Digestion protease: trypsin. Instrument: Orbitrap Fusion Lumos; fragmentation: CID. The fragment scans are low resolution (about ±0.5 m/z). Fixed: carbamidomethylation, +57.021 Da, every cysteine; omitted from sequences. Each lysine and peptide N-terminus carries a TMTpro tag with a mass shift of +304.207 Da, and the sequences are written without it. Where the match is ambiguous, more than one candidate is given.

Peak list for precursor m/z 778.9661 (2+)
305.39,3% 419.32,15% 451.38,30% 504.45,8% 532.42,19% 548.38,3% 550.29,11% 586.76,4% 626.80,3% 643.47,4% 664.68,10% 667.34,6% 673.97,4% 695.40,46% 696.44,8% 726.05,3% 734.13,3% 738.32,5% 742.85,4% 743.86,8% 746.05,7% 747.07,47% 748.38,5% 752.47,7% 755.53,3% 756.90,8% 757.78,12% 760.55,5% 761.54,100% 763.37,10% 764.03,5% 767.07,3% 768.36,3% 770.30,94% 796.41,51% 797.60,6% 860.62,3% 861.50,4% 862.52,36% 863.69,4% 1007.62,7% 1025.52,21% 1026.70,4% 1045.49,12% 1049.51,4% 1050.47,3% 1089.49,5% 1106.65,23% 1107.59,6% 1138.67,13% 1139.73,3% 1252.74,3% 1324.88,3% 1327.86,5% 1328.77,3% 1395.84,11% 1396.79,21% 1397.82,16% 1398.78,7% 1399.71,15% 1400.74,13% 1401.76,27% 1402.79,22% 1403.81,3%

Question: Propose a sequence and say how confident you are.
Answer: NLYTPNVK [very high, 99%]

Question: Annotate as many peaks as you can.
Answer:
  419.32 b1
  451.38 y1
  504.45 a2 or y6-H2O(2+)
  532.42 b2 or y2-H2O
  550.29 y2
  667.34 a3
  695.40 b3
  696.44 b3 13C
  761.54 y4
  770.30 prec-H2O(2+)
  796.41 b4
  797.60 b4 13C
  862.52 y5
  863.69 y5 13C
  1025.52 y6
  1026.70 y6 13C
  1106.65 b7
  1107.59 b7 13C
  1138.67 y7
  1139.73 y7 13C

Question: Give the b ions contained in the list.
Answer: b1, b3, b4 and b7.

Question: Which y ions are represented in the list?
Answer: y1, y2, y4, y5, y6 and y7.

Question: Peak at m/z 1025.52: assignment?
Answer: You are looking at y6 at m/z 1025.52, which corresponds to the last 6 residues (YTPNVK), charge 1+.

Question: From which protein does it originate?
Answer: Protein TANC1 (TANC1, Q9C0D5), residues 907 to 914.